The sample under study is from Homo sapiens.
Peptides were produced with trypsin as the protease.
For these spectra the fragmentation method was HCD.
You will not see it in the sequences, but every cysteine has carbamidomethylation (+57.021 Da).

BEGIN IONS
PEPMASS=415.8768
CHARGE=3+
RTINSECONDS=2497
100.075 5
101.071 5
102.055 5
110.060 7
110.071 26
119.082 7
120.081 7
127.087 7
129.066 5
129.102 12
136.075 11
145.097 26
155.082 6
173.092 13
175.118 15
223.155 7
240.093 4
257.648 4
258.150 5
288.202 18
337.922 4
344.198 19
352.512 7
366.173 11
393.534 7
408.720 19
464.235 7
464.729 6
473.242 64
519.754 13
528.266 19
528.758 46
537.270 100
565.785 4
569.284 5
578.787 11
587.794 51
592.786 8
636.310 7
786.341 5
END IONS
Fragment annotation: 101.071 Q immonium, 102.055 E immonium, 145.097 a(2), 155.082 b(2)-H2O, 173.092 b(2), 175.118 y(1), 288.202 y(2), 344.198 y(5)²⁺, 408.720 y(6)²⁺, 464.235 y(7)-H2O²⁺, 464.729 y(7)-NH3²⁺, 473.242 y(7)²⁺, 528.266 y(8)-H2O²⁺, 528.758 y(8)-NH3²⁺, 537.270 y(8)²⁺, 578.787 y(9)-H2O²⁺, 587.794 y(9)²⁺
Rank 1: ATQEENRELR
Confidence: strong, 90%
Could also be: ATQEELQRDR - very weak, 5%
The evidence is split between these peptides.
Mods: none
Molecular formula: C49H84N18O20
Monoisotopic mass: 1244.6109 Da
Mass error: -1.9 ppm
Backbone bonds with an ion: 7 of 9
Organism: Homo sapiens
Residues whose order the peaks leave open: N6-E8